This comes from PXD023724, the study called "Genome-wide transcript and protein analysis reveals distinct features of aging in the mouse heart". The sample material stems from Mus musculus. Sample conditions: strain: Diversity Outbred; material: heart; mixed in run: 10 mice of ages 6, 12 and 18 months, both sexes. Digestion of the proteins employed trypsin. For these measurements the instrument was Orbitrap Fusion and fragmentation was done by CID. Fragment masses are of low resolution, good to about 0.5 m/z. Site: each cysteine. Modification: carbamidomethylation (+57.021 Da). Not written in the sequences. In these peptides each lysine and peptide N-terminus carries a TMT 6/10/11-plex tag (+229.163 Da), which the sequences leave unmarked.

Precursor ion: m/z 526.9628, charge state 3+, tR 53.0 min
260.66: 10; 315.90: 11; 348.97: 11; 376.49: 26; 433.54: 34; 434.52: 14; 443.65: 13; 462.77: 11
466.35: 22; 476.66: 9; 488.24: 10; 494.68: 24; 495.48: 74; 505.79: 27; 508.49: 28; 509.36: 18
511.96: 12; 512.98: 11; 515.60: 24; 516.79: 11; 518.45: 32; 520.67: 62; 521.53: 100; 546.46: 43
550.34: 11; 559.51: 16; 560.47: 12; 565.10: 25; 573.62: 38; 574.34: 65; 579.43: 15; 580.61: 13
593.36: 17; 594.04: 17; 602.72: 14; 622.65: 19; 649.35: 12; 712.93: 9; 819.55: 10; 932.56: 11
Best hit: ESSLDGLGASGK - 90%
Molecular formula: C61[13C]8H117N15[15N]2O24; Explained intensity: 20%; Bond coverage: 4 of 11; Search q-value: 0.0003; Protein: RelA-associated inhibitor (Ppp1r13l, Q5I1X5); Observed mass: 1577.867 Da
Annotated peaks: y1+ (376.49), y2+ (433.54), y2+ 13C (434.52), b7++ (466.35), y3+ (520.67), b10-H2O++ (565.10)